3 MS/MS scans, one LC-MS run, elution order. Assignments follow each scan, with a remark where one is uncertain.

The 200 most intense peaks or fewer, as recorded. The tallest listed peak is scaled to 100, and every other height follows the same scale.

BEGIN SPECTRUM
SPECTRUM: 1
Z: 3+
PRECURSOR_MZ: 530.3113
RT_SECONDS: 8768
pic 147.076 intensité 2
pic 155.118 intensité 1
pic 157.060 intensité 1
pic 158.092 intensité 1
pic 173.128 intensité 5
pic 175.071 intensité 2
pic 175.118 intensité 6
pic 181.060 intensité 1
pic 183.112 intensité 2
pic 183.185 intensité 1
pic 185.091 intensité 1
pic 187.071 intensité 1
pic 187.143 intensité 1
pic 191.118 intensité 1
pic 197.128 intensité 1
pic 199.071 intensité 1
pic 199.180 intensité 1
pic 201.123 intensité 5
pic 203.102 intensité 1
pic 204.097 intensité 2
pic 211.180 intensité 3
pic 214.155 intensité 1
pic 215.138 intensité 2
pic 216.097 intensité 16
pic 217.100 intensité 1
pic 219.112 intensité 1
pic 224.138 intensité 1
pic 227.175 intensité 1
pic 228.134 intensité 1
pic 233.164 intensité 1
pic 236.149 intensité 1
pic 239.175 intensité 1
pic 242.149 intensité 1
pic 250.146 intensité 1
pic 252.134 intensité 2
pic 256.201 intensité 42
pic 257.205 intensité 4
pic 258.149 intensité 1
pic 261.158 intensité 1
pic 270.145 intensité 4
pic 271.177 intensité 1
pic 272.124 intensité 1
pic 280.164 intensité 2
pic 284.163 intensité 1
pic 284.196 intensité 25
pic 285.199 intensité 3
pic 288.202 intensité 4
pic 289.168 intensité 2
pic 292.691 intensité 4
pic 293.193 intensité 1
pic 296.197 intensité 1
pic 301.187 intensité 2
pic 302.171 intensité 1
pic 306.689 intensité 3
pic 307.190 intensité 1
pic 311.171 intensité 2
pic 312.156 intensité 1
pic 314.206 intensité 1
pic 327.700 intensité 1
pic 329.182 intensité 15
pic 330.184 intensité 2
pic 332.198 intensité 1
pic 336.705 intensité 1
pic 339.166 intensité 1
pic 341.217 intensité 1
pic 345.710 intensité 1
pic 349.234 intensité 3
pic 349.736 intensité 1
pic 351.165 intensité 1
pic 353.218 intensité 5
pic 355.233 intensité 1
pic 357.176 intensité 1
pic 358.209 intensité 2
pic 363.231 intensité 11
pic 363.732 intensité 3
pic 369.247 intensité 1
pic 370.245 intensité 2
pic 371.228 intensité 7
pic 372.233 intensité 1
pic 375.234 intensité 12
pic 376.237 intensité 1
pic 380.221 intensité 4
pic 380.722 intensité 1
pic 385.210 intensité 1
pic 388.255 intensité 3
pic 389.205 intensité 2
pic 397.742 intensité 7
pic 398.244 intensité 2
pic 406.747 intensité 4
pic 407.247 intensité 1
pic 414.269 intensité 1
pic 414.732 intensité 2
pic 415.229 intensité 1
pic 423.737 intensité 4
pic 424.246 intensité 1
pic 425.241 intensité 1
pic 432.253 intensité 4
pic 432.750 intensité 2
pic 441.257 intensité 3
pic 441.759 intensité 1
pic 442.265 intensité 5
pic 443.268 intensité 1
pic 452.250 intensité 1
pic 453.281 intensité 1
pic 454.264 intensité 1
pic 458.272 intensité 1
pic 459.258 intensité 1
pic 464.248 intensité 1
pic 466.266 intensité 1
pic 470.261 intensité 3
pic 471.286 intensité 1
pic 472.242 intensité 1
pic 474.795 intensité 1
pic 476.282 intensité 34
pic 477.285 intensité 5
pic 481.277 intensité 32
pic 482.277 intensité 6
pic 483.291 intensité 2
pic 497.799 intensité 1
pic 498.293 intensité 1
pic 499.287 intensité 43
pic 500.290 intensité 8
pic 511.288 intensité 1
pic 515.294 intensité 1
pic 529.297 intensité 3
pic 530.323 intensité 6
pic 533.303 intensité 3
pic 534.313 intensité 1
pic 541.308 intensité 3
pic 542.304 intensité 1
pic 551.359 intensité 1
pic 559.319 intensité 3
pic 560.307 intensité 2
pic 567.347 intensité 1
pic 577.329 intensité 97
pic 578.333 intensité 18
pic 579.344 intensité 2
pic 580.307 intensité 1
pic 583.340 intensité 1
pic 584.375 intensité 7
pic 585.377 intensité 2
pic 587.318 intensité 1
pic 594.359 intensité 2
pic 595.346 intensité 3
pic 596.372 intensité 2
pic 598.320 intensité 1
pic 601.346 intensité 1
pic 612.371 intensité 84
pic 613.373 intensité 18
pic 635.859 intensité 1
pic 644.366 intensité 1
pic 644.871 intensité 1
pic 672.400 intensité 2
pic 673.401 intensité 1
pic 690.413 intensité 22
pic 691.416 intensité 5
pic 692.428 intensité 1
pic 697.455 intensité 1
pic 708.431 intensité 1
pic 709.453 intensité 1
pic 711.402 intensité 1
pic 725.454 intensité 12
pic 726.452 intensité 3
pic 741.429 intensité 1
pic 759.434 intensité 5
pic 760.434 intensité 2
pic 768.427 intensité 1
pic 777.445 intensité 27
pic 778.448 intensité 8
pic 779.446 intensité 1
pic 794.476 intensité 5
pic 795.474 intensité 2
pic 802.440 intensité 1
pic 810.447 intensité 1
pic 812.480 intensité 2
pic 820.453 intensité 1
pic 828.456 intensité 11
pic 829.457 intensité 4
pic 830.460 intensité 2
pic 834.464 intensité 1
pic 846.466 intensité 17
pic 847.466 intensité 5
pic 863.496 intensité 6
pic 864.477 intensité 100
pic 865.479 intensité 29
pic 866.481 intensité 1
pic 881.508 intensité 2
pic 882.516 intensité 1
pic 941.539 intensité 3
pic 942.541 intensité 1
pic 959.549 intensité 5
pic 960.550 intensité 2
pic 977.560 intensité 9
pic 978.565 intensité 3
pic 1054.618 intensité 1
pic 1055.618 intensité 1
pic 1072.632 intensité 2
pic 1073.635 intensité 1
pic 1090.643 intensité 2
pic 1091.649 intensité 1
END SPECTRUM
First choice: [Carbamidomethyl]-LISQIISSLTTSLR - 40%
Precursor neutral mass: 1587.912 Da
Peak labels:
147.076,internal SS-CO
157.060,internal SS-H2O
158.092,y1-NH3+
173.128,internal IS-CO
175.071,internal SS
175.118,y1+
183.112,internal IS-H2O
185.091,internal TT-H2O
187.143,internal LT-CO
197.128,internal LT-H2O
199.180,internal II-CO
201.123,internal IS
203.102,internal TT
214.155,internal QI-CO
215.138,internal LT
216.097,internal SQ
217.100,internal SQ M+1
227.175,internal II
242.149,internal QI
256.201,a2+
257.205,a2+ M+1
271.177,y2-NH3+
280.164,y5-H2O++
284.196,b2+
285.199,b2+ M+1
288.202,y2+
289.168,y5++
296.197,internal IIS-H2O
302.171,internal SLT
311.171,internal ISQ-H2O
314.206,internal IIS
329.182,internal ISQ
330.184,internal ISQ M+1
336.705,y6-H2O++
345.710,y6++
353.218,b3-H2O+
355.233,internal QII
358.209,y3-NH3+
371.228,b3+
372.233,b3+ M+1
375.234,y3+
376.237,y3+ M+1
380.221,y7-H2O++
380.722,y7-H2O++ M+1
389.205,internal SSLT
423.737,y8-H2O++
442.265,internal ISQI
443.268,internal ISQI M+1
458.272,y4-H2O+
459.258,y4-NH3+
476.282,y4+
477.285,y4+ M+1
481.277,b4-H2O+
482.277,b4-H2O+ M+1
499.287,b4+
500.290,b4+ M+1
559.319,y5-H2O+
560.307,y5-NH3+
577.329,y5+
578.333,y5+ M+1
584.375,a5+
585.377,a5+ M+1
594.359,b5-H2O+
595.346,b5-NH3+
601.346,y11-NH3++
612.371,b5+
613.373,b5+ M+1
644.366,y12-H2O++
644.871,y12-H2O++ M+1
672.400,y6-H2O+
673.401,y6-H2O+ M+1
690.413,y6+
691.416,y6+ M+1
697.455,a6+
708.431,b6-NH3+
725.454,b6+
726.452,b6+ M+1
759.434,y7-H2O+
760.434,y7-H2O+ M+1
777.445,y7+
778.448,y7+ M+1
779.446,y7+ M+2
794.476,b7-H2O+
795.474,b7-H2O+ M+1
812.480,b7+
846.466,y8-H2O+
847.466,y8-H2O+ M+1
864.477,y8+
865.479,y8+ M+1
866.481,y8+ M+2
881.508,b8-H2O+
882.516,b8-H2O+ M+1
959.549,y9-H2O+
960.550,y9-H2O+ M+1
977.560,y9+
978.565,y9+ M+1
1072.632,y10-H2O+
1073.635,y10-H2O+ M+1
1090.643,y10+
1091.649,y10+ M+1

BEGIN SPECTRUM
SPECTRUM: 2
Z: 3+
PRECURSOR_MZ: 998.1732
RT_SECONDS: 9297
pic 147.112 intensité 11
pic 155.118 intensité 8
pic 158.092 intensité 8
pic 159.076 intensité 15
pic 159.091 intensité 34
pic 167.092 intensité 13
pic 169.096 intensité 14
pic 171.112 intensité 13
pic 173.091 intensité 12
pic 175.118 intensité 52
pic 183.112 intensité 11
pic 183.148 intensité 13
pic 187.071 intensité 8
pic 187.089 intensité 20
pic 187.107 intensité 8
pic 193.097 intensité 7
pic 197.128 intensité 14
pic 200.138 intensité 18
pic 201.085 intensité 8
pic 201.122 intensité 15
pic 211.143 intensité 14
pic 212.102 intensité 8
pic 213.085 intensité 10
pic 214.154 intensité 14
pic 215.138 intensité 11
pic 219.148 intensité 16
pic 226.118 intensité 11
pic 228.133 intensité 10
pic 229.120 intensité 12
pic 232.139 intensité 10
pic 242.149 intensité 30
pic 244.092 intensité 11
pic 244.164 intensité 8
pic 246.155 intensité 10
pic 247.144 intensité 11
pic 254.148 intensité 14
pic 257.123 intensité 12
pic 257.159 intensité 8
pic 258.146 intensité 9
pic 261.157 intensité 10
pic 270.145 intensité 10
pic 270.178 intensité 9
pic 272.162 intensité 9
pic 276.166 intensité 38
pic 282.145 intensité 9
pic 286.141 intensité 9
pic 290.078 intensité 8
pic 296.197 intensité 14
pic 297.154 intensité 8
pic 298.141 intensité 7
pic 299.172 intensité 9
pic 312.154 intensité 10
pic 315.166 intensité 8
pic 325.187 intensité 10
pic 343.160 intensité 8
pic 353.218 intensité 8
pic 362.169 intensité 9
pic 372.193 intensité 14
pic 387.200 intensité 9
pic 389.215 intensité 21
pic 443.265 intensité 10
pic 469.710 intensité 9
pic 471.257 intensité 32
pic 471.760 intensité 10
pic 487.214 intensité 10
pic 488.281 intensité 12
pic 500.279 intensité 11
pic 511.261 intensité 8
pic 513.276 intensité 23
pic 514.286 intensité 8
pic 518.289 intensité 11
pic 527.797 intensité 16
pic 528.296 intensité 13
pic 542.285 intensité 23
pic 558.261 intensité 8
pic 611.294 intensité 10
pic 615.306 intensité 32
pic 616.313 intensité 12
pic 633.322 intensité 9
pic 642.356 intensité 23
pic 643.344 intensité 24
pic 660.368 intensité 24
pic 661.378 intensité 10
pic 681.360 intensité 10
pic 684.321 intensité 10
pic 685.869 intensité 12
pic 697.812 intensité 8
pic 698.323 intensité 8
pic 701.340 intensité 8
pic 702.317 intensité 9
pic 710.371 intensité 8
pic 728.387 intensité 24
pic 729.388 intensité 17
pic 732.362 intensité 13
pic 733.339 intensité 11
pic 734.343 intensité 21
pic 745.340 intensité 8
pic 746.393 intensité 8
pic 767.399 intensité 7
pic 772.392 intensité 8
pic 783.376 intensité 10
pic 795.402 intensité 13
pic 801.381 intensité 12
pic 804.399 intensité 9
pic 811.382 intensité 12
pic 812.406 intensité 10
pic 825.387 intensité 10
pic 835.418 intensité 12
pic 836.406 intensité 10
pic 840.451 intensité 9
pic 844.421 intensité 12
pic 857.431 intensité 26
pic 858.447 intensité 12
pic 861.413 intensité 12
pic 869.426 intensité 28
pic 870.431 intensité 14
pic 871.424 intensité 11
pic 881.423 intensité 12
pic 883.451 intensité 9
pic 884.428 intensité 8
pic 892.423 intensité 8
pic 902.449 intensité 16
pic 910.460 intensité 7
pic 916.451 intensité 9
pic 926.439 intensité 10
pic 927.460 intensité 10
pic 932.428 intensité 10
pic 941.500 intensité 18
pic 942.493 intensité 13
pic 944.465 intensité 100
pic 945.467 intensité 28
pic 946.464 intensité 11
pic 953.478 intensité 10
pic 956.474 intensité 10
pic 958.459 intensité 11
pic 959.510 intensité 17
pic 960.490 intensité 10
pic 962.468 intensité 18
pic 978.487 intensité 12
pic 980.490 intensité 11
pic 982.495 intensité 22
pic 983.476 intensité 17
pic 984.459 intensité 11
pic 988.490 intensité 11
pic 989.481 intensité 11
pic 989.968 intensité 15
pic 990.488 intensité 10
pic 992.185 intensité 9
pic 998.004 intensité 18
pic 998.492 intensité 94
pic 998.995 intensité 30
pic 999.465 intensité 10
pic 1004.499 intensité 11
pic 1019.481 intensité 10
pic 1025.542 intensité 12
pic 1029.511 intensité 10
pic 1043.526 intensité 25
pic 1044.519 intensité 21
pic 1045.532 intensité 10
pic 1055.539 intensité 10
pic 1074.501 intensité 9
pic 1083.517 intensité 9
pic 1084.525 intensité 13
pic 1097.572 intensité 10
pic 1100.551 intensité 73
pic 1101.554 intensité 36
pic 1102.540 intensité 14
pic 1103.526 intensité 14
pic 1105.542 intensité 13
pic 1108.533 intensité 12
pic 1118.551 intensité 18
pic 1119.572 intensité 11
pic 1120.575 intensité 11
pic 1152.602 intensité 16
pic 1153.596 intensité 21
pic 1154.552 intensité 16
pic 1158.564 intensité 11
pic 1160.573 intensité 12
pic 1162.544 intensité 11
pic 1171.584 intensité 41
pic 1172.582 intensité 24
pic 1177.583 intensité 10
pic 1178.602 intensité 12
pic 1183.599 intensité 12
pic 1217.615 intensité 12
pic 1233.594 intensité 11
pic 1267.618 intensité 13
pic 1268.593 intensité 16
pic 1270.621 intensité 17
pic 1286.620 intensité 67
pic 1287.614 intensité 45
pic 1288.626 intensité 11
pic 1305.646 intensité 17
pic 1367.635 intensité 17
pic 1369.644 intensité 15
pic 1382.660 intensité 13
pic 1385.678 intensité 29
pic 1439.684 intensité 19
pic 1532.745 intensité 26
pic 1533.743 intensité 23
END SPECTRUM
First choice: no confident match
Precursor neutral mass: 2991.498 Da

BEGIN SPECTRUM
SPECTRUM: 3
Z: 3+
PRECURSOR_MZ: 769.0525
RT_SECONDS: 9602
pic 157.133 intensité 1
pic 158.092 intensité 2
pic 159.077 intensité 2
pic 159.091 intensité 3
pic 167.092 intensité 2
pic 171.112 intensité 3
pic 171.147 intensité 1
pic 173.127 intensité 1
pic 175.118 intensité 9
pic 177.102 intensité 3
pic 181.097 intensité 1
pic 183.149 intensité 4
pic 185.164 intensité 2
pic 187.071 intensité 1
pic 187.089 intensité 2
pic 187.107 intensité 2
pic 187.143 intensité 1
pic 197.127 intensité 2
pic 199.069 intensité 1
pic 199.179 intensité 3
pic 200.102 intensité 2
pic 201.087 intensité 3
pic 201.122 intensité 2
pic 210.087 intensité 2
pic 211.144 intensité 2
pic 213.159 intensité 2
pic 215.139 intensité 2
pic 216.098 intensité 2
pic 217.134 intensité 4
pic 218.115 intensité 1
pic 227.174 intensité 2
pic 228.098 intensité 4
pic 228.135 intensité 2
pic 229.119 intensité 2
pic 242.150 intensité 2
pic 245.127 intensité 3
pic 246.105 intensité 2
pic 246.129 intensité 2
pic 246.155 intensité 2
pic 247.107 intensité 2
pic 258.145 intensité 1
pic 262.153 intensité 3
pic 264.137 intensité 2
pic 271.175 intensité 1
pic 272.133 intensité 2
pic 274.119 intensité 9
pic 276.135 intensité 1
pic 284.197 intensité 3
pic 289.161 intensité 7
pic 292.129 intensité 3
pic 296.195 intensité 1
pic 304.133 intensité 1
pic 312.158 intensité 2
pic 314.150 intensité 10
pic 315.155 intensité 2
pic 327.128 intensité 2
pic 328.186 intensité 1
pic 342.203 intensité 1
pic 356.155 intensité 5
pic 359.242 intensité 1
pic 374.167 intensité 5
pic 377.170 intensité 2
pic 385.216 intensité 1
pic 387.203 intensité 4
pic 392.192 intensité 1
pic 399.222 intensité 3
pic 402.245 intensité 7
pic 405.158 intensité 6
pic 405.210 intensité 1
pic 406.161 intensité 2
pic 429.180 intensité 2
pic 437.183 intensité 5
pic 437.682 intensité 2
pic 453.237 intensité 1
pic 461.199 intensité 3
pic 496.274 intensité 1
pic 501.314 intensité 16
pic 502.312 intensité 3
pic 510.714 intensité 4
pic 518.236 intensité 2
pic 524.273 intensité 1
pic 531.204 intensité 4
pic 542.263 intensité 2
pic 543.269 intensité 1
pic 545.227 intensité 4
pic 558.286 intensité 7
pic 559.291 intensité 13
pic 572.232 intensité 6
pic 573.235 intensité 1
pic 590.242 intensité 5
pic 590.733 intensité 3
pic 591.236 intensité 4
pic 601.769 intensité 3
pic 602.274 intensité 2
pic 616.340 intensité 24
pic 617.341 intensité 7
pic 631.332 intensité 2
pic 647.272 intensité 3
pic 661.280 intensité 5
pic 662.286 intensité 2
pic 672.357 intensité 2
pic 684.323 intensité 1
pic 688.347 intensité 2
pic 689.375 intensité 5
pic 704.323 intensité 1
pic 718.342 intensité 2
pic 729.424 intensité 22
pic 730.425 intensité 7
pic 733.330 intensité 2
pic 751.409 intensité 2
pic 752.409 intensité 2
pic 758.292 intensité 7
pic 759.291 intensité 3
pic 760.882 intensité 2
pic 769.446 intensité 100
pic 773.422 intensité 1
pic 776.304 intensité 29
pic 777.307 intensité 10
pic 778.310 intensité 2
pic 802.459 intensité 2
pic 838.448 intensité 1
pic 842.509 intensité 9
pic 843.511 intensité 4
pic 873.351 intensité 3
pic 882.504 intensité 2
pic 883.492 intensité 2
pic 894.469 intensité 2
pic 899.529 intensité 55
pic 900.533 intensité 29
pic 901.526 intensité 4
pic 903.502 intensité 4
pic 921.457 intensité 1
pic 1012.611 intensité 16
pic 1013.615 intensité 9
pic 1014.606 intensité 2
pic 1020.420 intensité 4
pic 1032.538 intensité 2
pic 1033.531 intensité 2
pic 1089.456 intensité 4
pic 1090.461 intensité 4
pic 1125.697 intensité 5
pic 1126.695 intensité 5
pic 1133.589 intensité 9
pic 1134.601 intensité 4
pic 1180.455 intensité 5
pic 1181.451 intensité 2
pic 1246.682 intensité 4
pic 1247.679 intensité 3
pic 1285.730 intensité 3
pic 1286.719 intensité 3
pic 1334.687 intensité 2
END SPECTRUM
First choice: [Carbamidomethyl]-STQSEADPFC[Carbamidomethyl]LLGLLDVLNR - 70%
Precursor neutral mass: 2304.136 Da
Peak labels:
158.092,y1-NH3+
159.077,internal AD-CO
171.112,internal LG
175.118,y1+
185.164,internal VL-CO
187.071,internal AD
199.179,internal LL-CO
201.087,internal EA
201.122,internal LD-CO
213.159,internal VL
216.098,internal QS
217.134,internal PF-CO
218.115,a2+
227.174,internal LL
228.098,b2-H2O+
228.135,internal LN
229.119,internal LD
245.127,internal PF
246.105,b2+
272.133,y2-NH3+
284.197,internal LLG
289.161,y2+
328.186,internal LDV
342.203,internal LLD
356.155,b3-H2O+
374.167,b3+
385.216,y3-NH3+
387.203,internal C[Carbamidomethyl]LL
399.222,internal GLLD
402.245,y3+
405.158,internal PFC[Carbamidomethyl]
406.161,internal PFC[Carbamidomethyl] M+1
461.199,b4+
501.314,y4+
572.232,b5-H2O+
573.235,b5-H2O+ M+1
590.242,b5+
616.340,y5+
617.341,y5+ M+1
661.280,b6+
662.286,b6+ M+1
688.347,internal PFC[Carbamidomethyl]LLG
729.424,y6+
730.425,y6+ M+1
758.292,b7-H2O+
759.291,b7-H2O+ M+1
776.304,b7+
777.307,b7+ M+1
778.310,b7+ M+2
842.509,y7+
843.511,y7+ M+1
873.351,b8+
882.504,y8-NH3+
899.529,y8+
900.533,y8+ M+1
1012.611,y9+
1013.615,y9+ M+1
1020.420,b9+
1125.697,y10+
1126.695,y10+ M+1
1180.455,b10+
1181.451,b10+ M+1
1285.730,y11+

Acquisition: The sample analysed here came from Arabidopsis thaliana. The study determines the structure and flexibility of the plant TPLATE endocytic complex by integrative structural approaches including crosslinking mass spectrometry. Purified TPLATE complex crosslinked with DSSO in solution, reduced, alkylated, Trypsin/LysC digested; nanoLC on 50 cm μPAC C18 column, Orbitrap Fusion Lumos data-dependent acquisition with stepped HCD. Protein digestion was performed with trypsin.